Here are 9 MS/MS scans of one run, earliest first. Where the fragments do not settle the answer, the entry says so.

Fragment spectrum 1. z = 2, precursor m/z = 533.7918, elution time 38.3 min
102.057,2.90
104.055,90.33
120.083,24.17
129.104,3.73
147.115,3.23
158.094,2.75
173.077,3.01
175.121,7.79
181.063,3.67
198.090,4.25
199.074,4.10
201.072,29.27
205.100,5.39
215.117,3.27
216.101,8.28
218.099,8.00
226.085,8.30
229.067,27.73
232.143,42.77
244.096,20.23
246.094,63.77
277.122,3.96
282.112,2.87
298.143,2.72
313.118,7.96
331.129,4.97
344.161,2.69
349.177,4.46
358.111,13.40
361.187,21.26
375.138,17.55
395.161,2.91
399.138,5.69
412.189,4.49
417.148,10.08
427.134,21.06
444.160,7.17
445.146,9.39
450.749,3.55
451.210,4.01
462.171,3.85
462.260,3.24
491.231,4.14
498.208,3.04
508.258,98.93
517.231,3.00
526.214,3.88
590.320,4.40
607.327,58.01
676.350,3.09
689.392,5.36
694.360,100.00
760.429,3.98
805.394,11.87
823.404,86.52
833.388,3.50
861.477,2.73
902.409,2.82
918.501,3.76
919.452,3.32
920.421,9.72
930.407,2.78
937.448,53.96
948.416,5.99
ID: FGTAVQISDK via the M+1 peak
ID confidence: 0.90
Other contenders: n/a
PTMs: none
Explained intensity: 7%
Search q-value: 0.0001
Fragment ions: 120.083: immonium F | 129.104: y1-H2O+ | 147.115: y1+ | 205.100: b2+ | 349.177: y3+ | 450.749: y9-H2O++ | 462.260: y4+ | 590.320: y5+ | 689.392: y6+ | 760.429: y7+ | 861.477: y8+ | 918.501: y9+

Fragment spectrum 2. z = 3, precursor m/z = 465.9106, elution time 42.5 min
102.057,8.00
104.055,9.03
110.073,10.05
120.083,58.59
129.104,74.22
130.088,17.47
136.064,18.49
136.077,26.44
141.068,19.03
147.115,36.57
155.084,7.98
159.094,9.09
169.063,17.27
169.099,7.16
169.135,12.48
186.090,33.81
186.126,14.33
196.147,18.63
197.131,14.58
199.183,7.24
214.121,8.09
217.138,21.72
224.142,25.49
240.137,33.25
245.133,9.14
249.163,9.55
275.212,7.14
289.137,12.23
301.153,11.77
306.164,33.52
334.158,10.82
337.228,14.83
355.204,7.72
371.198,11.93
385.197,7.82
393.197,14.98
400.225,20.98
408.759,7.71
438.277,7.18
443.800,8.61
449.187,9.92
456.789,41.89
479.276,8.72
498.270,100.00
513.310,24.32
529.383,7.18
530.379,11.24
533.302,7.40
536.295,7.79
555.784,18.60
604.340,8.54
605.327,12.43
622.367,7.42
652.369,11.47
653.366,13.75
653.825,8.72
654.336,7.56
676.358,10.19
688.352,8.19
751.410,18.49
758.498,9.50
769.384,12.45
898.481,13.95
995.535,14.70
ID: ANVDPFEKEAFK via the M+1 peak
ID confidence: 0.99
Other contenders: n/a
PTMs: none
Explained intensity: 39%
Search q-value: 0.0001
Fragment ions: 102.057: immonium E | 120.083: immonium F | 129.104: y1-H2O+ | 130.088: y1-NH3+ | 147.115: y1+ | 169.063: b2-NH3+ | 186.090: b2+ | 498.270: y8++ | 555.784: y9++ | 622.367: y5+ | 653.825: y11-NH3++ | 751.410: y6+ | 898.481: y7+ | 995.535: y8+

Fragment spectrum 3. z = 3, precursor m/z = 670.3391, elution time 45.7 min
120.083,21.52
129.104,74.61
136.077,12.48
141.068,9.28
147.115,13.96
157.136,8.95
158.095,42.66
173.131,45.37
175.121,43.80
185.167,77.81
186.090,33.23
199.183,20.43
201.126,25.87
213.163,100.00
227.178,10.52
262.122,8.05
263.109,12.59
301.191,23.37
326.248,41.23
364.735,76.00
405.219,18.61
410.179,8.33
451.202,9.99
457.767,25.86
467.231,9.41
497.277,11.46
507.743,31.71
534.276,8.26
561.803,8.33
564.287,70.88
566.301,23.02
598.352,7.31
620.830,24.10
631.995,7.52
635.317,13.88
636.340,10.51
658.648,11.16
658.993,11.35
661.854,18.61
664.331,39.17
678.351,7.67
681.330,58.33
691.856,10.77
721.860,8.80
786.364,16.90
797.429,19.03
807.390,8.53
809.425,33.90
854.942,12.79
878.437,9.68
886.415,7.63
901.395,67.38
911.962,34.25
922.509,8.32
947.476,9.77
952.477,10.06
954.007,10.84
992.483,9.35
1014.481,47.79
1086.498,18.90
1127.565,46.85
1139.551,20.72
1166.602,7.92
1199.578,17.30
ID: NANDSRVEEALKDVYER via the M+1 peak
ID confidence: 0.99
Other contenders: n/a
PTMs: none
Explained intensity: 28%
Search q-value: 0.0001
Fragment ions: 136.077: immonium Y | 158.095: a2+ | 175.121: y1+ | 186.090: b2+ | 405.219: y6++ | 467.231: y3+ | 497.277: y8++ | 561.803: y9++ | 566.301: y4+ | 631.995: y16+++ | 681.330: y5+ | 721.860: b13++ | 797.429: y13++ | 809.425: y6+ | 854.942: y14++ | 886.415: b8+ | 911.962: y15++ | 922.509: y7+ | 947.476: y16++ | 1086.498: b10+ | 1199.578: b11+

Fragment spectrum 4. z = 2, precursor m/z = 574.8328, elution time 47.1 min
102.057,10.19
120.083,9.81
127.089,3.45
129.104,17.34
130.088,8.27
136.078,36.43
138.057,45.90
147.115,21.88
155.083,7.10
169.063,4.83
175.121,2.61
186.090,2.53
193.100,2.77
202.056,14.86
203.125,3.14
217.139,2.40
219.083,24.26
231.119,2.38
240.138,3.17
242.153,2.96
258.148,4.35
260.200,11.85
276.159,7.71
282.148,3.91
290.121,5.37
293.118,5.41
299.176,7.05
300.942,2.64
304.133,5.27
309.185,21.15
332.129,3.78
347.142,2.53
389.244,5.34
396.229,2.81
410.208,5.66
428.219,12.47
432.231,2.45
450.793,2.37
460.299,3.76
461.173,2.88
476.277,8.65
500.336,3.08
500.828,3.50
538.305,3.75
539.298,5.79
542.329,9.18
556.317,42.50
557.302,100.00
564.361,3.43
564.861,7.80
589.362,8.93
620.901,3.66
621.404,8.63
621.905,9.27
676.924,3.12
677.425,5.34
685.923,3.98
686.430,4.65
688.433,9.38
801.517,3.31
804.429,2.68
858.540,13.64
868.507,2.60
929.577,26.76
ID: AM[Oxidation]AGLVISEIK via the M+1 peak
ID confidence: 0.99
Other contenders: n/a
PTMs: oxidation on M2
Explained intensity: 31%
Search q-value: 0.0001
Fragment ions: 102.057: immonium E | 129.104: y1-H2O+ | 130.088: y1-NH3+ | 147.115: y1+ | 155.083: b2-CH4SO+ | 219.083: b2+ | 242.153: int(AGL) | 260.200: y2+ | 290.121: b3+ | 347.142: b4+ | 389.244: y3+ | 396.229: b5-CH4SO+ | 476.277: y4+ | 542.329: precursor-CH4SO++ | 589.362: y5+ | 688.433: y6+ | 801.517: y7+ | 858.540: y8+ | 929.577: y9+

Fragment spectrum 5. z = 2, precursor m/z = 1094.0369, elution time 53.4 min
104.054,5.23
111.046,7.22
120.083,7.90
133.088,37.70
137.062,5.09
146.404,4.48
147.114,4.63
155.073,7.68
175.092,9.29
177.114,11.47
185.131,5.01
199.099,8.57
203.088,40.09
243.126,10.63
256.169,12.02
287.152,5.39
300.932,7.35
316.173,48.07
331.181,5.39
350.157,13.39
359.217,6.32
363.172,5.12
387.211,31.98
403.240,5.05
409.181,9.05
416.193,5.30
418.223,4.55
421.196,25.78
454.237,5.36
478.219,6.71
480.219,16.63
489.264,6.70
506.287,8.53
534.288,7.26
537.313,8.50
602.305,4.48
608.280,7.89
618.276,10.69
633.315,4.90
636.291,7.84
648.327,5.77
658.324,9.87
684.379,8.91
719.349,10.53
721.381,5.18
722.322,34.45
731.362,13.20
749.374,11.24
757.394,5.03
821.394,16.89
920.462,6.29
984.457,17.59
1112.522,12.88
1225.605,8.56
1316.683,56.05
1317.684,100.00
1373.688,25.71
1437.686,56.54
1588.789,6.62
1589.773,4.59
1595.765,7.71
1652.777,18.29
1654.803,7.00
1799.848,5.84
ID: MAIAFGGTPDIQYVNQAM[Oxidation]DK via the M+1 peak
ID confidence: 0.99
Other contenders: n/a
PTMs: oxidation on M18
Explained intensity: 55%
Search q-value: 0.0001
Fragment ions: 104.054: immonium M | 120.083: immonium F | 147.114: y1+ | 175.092: a2+ | 185.131: int(AI) | 203.088: b2+ | 256.169: int(AIA) | 316.173: b3+ | 359.217: a4+ | 363.172: int(FGGT) | 387.211: b4+ | 403.240: int(AIAF) | 409.181: y3+ | 454.237: int(PDIQ) | 480.219: y4+ | 608.280: y5+ | 648.327: b7+ | 658.324: y6-CH4SO+ | 719.349: y12++ | 721.381: a8+ | 722.322: y6+ | 731.362: b8-H2O+ | 749.374: b8+ | 757.394: y7-CH4SO+ | 821.394: y7+ | 920.462: y8-CH4SO+ | 984.457: y8+ | 1112.522: y9+ | 1225.605: y10+ | 1373.688: y12-CH4SO+ | 1437.686: y12+ | 1588.789: y15-CH4SO+ | 1595.765: y14+ | 1652.777: y15+ | 1799.848: y16+

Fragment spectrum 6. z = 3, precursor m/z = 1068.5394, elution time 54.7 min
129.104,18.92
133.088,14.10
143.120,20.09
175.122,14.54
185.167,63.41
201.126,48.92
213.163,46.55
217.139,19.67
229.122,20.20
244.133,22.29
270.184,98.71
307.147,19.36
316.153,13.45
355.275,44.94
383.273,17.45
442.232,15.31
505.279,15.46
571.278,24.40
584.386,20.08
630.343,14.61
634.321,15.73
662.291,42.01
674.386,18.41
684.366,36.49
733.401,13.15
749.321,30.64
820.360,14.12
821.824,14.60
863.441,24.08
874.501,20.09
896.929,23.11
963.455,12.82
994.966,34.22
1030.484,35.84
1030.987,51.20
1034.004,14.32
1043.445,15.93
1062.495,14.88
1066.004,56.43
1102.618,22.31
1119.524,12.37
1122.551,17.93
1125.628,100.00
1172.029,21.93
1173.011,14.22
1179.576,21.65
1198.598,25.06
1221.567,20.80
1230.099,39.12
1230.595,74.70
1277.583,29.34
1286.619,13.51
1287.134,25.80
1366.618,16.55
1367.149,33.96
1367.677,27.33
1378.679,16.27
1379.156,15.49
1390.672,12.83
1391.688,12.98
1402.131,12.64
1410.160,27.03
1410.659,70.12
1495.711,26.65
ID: VIGISC[Carbamidomethyl]ITNLAAGM[Oxidation]QESLNHDEVVETTQR via the M+2 peak
ID confidence: 0.55
Other contenders: VIGISC[Carbamidomethyl]ITN[Deamidated]LAAGM[Oxidation]QESLNHDEVVETTQR via the M+1 peak [0.45]
The 1 Da shift has two readings: isotope or deamidation.
Fragment ions under the best match: 175.122: y1+ | 185.167: a2+ | 213.163: b2+ | 244.133: y4-H2O++ | 270.184: b3+ | 355.275: a4+ | 383.273: b4+ | 505.279: y4+ | 630.343: b6+ | 634.321: y5+ | 733.401: y6+ | 994.966: y17++ | 1030.484: y18++ | 1030.987: y18++ isotope | 1034.004: y19-CH4SO++ | 1066.004: y19++ | 1122.551: y20++ | 1125.628: b11-NH3+ | 1179.576: y21++ | 1221.567: y22-NH3++ | 1230.099: y22++ | 1230.595: y22++ isotope | 1286.619: y23++ | 1366.618: y24++ | 1390.672: b26-H2O++ | 1410.160: y25++ | 1410.659: y25++ isotope

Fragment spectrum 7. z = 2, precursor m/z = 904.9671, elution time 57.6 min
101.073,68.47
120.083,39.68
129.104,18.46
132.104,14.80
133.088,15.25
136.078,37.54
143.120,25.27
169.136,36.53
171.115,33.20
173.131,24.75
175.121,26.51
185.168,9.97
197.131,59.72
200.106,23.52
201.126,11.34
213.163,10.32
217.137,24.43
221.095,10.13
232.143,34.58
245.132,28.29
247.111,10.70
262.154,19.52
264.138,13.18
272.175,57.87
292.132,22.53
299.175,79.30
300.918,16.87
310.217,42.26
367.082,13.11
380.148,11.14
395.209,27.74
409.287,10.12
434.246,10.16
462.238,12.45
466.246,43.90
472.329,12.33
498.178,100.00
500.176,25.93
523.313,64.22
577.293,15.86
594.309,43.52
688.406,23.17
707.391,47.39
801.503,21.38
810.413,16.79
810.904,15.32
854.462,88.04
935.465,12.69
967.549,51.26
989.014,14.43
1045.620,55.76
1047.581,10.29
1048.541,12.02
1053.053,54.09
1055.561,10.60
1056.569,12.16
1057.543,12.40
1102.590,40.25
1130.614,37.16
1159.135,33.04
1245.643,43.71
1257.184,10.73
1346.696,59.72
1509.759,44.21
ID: VAQYTDYLFLQAYGR via the M+1 peak
ID confidence: 0.99
Other contenders: n/a
PTMs: none
Explained intensity: 50%
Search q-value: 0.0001
Fragment ions: 101.073: immonium Q | 120.083: immonium F | 136.078: immonium Y | 143.120: a2+ | 171.115: b2+ | 175.121: y1+ | 200.106: int(AQ) | 221.095: int(YG) | 232.143: y2+ | 264.138: int(QY-CO) | 292.132: int(QY) | 299.175: b3+ | 380.148: int(YTD) | 395.209: y3+ | 434.246: a4+ | 462.238: b4+ | 466.246: y4+ | 594.309: y5+ | 707.391: y6+ | 810.413: y13-H2O++ | 810.904: y13-NH3++ | 854.462: y7+ | 967.549: y8+ | 1130.614: y9+ | 1245.643: y10+ | 1346.696: y11+ | 1509.759: y12+

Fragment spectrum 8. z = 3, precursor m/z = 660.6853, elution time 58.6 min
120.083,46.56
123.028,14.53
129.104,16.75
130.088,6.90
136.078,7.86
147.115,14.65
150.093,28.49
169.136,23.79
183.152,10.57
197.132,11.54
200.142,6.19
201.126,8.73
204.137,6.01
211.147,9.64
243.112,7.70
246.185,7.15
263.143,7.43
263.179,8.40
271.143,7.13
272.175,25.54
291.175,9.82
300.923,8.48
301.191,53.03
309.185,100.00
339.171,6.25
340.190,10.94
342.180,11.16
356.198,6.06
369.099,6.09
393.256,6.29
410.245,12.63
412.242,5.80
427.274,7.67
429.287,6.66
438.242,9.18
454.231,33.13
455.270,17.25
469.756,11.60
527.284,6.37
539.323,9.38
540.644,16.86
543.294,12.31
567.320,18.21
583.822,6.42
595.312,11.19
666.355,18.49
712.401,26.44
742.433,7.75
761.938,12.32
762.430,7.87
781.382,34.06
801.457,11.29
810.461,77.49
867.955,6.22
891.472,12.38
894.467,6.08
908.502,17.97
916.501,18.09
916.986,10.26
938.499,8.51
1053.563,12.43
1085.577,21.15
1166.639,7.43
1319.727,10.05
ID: FPIRVELDDLDASDFVK via the M+1 peak
ID confidence: 0.99
Other contenders: n/a
PTMs: none
Explained intensity: 23%
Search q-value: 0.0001
Fragment ions: 120.083: immonium F | 129.104: y1-H2O+ | 130.088: y1-NH3+ | 147.115: y1+ | 197.132: y3++ | 246.185: y2+ | 393.256: y3+ | 543.294: b9++ | 595.312: y5+ | 666.355: y6+ | 742.433: b6+ | 781.382: y7+ | 867.955: y15++ | 894.467: y8+ | 1085.577: b9+

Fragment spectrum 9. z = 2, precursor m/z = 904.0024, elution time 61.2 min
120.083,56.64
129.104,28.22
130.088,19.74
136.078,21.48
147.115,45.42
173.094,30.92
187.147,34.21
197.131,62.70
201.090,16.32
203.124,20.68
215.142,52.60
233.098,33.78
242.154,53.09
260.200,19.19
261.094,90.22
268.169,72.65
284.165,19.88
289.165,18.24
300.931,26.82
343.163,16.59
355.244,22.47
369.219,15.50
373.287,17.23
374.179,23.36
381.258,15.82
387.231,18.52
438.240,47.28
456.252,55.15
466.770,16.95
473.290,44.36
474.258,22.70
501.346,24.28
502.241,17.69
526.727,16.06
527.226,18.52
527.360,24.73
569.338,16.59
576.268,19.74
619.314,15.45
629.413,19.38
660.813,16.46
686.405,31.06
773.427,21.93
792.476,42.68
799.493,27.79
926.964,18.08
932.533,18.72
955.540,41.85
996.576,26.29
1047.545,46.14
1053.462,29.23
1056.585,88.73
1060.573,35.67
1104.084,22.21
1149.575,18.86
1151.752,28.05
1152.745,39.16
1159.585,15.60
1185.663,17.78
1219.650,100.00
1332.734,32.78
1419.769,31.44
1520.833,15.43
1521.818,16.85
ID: ITATSLYTYYQQLIK via the M+1 peak
ID confidence: 0.99
Other contenders: n/a
PTMs: none
Explained intensity: 50%
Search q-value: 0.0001
Fragment ions: 129.104: y1-H2O+ | 130.088: y1-NH3+ | 136.078: immonium Y | 147.115: y1+ | 173.094: int(TA) | 187.147: a2+ | 197.131: b2-H2O+ | 215.142: b2+ | 242.154: int(QL) | 260.200: y2+ | 268.169: b3-H2O+ | 369.219: b4-H2O+ | 373.287: y3+ | 387.231: b4+ | 456.252: b5-H2O+ | 474.258: b5+ | 501.346: y4+ | 569.338: b6-H2O+ | 629.413: y5+ | 792.476: y6+ | 955.540: y7+ | 1056.585: y8+ | 1159.585: b10-H2O+ | 1219.650: y9+ | 1332.734: y10+ | 1419.769: y11+ | 1520.833: y12+

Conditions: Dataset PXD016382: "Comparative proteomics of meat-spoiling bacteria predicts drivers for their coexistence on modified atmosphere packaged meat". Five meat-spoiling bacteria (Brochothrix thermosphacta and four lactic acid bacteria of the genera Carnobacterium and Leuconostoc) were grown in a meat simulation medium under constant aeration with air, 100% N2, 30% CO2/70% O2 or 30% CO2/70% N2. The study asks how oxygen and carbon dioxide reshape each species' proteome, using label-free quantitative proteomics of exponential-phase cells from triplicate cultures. The sample: material: bacterial cells; medium: meat simulation medium; time: exponential growth phase. Protease used: trypsin. Which instrument and fragmentation? Q Exactive HF-X and HCD.